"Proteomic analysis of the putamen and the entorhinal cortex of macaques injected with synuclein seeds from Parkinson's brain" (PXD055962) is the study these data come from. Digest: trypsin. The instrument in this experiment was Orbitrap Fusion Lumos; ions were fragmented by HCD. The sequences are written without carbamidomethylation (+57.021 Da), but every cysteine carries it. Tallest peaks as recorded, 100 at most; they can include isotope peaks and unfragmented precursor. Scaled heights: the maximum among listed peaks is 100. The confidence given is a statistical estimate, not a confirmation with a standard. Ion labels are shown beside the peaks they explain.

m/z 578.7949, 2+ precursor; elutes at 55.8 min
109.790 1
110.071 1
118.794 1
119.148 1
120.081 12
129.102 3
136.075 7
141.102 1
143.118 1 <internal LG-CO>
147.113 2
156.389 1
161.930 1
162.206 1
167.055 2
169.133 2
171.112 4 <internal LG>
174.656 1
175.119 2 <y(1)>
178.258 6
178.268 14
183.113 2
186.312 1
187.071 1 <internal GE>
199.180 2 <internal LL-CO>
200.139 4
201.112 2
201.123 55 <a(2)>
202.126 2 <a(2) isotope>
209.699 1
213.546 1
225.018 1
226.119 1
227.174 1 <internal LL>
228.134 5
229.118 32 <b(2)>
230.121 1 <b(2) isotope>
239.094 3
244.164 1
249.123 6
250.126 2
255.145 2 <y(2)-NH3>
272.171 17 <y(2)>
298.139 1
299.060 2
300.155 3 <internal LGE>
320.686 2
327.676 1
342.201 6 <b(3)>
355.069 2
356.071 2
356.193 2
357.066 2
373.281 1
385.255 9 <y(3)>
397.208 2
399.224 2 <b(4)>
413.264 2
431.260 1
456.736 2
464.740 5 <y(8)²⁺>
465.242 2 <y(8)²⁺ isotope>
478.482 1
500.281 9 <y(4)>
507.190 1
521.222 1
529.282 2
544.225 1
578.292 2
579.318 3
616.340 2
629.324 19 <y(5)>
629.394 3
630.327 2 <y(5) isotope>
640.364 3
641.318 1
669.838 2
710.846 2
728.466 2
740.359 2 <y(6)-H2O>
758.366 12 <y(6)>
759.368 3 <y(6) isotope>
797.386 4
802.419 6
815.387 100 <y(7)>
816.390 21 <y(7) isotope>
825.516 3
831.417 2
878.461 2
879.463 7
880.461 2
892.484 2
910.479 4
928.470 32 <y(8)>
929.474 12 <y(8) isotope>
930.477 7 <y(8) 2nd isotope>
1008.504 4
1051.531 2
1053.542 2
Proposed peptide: DLLGEEDIPR
Confidence: high, 99%
Mods: none
Theoretical neutral mass: 1155.5772 Da
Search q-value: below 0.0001
Source protein: Disks large homolog 4 (DLG4, A0A096P2M8)
Protein positions: 343-352
Neutral mass: 1155.575 Da